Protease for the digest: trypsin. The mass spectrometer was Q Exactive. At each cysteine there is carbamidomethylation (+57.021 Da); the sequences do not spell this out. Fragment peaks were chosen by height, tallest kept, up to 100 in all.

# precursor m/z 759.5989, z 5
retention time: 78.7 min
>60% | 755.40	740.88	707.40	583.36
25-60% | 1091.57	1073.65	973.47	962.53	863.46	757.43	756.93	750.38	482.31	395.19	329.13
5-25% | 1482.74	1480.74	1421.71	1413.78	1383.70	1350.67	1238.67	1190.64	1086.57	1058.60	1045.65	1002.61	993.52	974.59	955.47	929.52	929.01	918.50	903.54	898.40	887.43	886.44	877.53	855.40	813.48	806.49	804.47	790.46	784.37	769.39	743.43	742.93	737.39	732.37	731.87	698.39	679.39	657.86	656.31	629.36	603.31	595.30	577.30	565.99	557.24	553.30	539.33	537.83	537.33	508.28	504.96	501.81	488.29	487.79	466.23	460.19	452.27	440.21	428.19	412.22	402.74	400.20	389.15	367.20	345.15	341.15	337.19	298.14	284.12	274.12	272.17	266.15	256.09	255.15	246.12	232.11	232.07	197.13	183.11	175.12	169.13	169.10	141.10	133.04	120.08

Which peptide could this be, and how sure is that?
VPPTRPAAIVAPADGVICAIDSAAPPAELSMGDTPLPR (secure)

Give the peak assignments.
133.04 is imm C(cam), 141.10 is PA-CO internal, 169.10 is PA internal, 169.13 is a(2), 175.12 is y(1), 197.13 is b(2), 232.07 is CA internal, 246.12 is IC-CO internal, 255.15 is y(2)-NH3, 266.15 is APP internal, 272.17 is y(2), 274.12 is IC internal, 284.12 is PAD internal, 298.14 is PAE internal, 337.19 is AAPP internal, 341.15 is PADG internal, 345.15 is ICA internal, 395.19 is PPAE internal, 440.21 is PADGV internal, 452.27 is b(9)^2, 460.19 is CAID internal, 482.31 is y(4), 501.81 is b(10)^2, 508.28 is PPAEL internal, 537.33 is b(11)^2, 537.83 is b(11)^2+i, 553.30 is PADGVI internal, 583.36 is y(5), 595.30 is PPAELS internal, 698.39 is y(6), 707.40 is b(15)^2, 731.87 is y(14)-H2O^2, 732.37 is y(14)-H2O^2+i, 737.39 is y(7)-H2O, 740.88 is y(14)^2, 755.40 is y(7), 756.93 is b(16)^2, 757.43 is b(16)^2+i, 790.46 is b(8), 804.47 is b(17)-H2O^2, 813.48 is b(17)^2, 886.44 is y(8), 887.43 is y(8)+i, 903.54 is b(9), 929.01 is b(19)^2, 929.52 is b(19)^2+i, 955.47 is y(9)-H2O, 973.47 is y(9), 1002.61 is b(10), 1045.65 is a(11), 1073.65 is b(11), 1086.57 is y(10), 1383.70 is y(13), 1413.78 is b(15), 1480.74 is y(14)